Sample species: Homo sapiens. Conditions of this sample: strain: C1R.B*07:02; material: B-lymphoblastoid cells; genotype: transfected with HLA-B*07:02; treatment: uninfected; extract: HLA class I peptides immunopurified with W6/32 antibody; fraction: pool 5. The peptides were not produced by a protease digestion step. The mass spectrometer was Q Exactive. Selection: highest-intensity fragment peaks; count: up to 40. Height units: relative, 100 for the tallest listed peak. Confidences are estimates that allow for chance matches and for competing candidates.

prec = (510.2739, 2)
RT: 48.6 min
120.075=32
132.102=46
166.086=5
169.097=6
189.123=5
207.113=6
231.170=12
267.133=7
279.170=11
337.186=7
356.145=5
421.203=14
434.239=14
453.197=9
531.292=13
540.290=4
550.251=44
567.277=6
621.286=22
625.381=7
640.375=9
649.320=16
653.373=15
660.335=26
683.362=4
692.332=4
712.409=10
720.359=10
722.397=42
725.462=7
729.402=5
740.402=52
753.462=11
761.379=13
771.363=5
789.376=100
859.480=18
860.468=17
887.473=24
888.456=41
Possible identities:
- APAPPPEEVL (confident, 99%)
Elemental formula: C47H74N10O15
Monoisotopic mass: 1018.5335 Da
Mass error: -0.3 ppm
Share of listed intensity explained: 46%
Backbone bonds with an ion: 7 of 9
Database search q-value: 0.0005
Species: Homo sapiens
Residues whose order the peaks leave open: A1-P2, A3-P4
Peak annotations: b8 = 789.376, y1 = 132.102, int(PPPEE) = 550.251, b7 = 660.335, int(PPPEEV) = 649.320, b5 = 434.239, b6 = 531.292, a8 = 761.379, y2 = 231.170, int(PPEE) = 453.197, b4 = 337.186, b2 = 169.097, int(PEE) = 356.145, b8-H2O = 771.363, y6 = 683.362
Likely interfering peptide: RPQTGLSFL (2+, m/z 509.79): y2 = 279.170, b5 = 540.290, b6 = 653.373, b7 = 740.402, b8 = 887.473